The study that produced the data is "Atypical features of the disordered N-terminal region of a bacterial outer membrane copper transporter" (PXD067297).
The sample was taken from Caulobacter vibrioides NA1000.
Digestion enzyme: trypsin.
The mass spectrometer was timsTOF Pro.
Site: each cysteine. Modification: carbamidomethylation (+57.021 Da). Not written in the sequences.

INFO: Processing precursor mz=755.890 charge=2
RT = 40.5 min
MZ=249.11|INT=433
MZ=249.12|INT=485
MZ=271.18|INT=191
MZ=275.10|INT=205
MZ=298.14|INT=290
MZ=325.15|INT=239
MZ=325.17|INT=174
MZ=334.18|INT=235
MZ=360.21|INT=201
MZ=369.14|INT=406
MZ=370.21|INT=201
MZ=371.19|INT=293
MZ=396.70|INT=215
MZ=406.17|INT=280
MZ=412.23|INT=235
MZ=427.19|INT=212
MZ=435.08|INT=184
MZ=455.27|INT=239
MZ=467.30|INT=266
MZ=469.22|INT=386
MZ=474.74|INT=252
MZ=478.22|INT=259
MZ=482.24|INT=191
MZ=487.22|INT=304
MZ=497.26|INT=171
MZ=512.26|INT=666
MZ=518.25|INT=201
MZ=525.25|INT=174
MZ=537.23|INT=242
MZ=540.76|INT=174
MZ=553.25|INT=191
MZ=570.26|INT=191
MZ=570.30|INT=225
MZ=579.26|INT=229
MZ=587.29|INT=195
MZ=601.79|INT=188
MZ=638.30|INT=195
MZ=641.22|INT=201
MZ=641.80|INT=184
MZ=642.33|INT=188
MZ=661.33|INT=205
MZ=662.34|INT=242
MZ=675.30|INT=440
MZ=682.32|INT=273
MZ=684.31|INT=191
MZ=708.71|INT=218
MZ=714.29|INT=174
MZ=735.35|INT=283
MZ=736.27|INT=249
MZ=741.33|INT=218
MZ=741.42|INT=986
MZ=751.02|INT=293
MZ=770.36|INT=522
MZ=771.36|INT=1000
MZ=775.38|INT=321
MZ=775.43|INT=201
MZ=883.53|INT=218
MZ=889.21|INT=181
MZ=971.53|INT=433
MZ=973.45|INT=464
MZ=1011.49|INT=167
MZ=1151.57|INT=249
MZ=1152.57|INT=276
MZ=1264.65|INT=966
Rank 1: QAADALAEPVGQIVE (tentative, 40%); alternatively none of these (tentative, 60%)
Fragment ions:
MZ=249.11|INT=433 = ?
MZ=249.12|INT=485 = ?
MZ=271.18|INT=191 = ?
MZ=275.10|INT=205 = ?
MZ=298.14|INT=290 = ?
MZ=325.15|INT=239 = ?
MZ=325.17|INT=174 = ?
MZ=334.18|INT=235 = ?
MZ=360.21|INT=201 = y3
MZ=369.14|INT=406 = b4-NH3
MZ=370.21|INT=201 = ?
MZ=371.19|INT=293 = ?
MZ=396.70|INT=215 = ?
MZ=406.17|INT=280 = ?
MZ=412.23|INT=235 = ?
MZ=427.19|INT=212 = ?
MZ=435.08|INT=184 = ?
MZ=455.27|INT=239 = ?
MZ=467.30|INT=266 = ?
MZ=469.22|INT=386 = ?
MZ=474.74|INT=252 = ?
MZ=478.22|INT=259 = ?
MZ=482.24|INT=191 = ?
MZ=487.22|INT=304 = ?
MZ=497.26|INT=171 = ?
MZ=512.26|INT=666 = ?
MZ=518.25|INT=201 = ?
MZ=525.25|INT=174 = ?
MZ=537.23|INT=242 = ?
MZ=540.76|INT=174 = ?
MZ=553.25|INT=191 = b6-NH3
MZ=570.26|INT=191 = ?
MZ=570.30|INT=225 = b6
MZ=579.26|INT=229 = ?
MZ=587.29|INT=195 = ?
MZ=601.79|INT=188 = ?
MZ=638.30|INT=195 = ?
MZ=641.22|INT=201 = ?
MZ=641.80|INT=184 = ?
MZ=642.33|INT=188 = ?
MZ=661.33|INT=205 = ?
MZ=662.34|INT=242 = ?
MZ=675.30|INT=440 = ?
MZ=682.32|INT=273 = ?
MZ=684.31|INT=191 = ?
MZ=708.71|INT=218 = ?
MZ=714.29|INT=174 = ?
MZ=735.35|INT=283 = ?
MZ=736.27|INT=249 = ?
MZ=741.33|INT=218 = ?
MZ=741.42|INT=986 = y7
MZ=751.02|INT=293 = ?
MZ=770.36|INT=522 = b8
MZ=771.36|INT=1000 = ?
MZ=775.38|INT=321 = ?
MZ=775.43|INT=201 = ?
MZ=883.53|INT=218 = ?
MZ=889.21|INT=181 = ?
MZ=971.53|INT=433 = ?
MZ=973.45|INT=464 = ?
MZ=1011.49|INT=167 = ?
MZ=1151.57|INT=249 = b12
MZ=1152.57|INT=276 = b12+i
MZ=1264.65|INT=966 = b13